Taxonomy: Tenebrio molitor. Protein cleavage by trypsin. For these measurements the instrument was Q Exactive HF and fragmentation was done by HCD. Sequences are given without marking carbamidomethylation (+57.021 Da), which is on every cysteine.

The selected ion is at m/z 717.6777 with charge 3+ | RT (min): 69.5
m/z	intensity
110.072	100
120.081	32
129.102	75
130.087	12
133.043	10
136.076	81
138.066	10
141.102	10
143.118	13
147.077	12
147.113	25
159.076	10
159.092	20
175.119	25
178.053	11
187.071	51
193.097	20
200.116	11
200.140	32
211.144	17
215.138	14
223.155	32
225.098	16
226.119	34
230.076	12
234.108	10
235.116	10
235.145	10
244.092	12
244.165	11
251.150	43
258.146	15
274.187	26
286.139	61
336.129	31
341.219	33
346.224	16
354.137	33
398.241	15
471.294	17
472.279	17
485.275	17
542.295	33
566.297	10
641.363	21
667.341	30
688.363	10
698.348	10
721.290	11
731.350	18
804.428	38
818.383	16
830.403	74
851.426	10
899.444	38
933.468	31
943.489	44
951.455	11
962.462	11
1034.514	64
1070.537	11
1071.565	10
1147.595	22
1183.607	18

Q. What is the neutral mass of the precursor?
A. Evaluating 3 × (m/z − 1.00728) gives 2150.011 Da.

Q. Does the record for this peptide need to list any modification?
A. No modifications to list.

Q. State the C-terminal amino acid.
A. R, arginine.

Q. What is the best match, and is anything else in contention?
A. SEHPAWEENKLYTYEVR
Chance of being right: 99%
Also possible: none close

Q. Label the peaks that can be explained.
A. 110.07 [immonium H] | 136.08 [immonium Y] | 159.09 [immonium W] | 175.12 [y1] | 274.19 [y2] | 336.13 [b3-H2O] | 354.14 [b3] | 566.30 [y4] | 667.34 [y5] | 830.40 [y6] | 899.44 [y14++] | 943.49 [y7]

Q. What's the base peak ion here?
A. The annotation at m/z 110.072 is immonium H, which stands for the immonium ion of histidine.

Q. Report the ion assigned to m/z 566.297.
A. The ion y4 gives the peak at m/z 566.297; it corresponds to the last 4 residues (YEVR), charge 1+.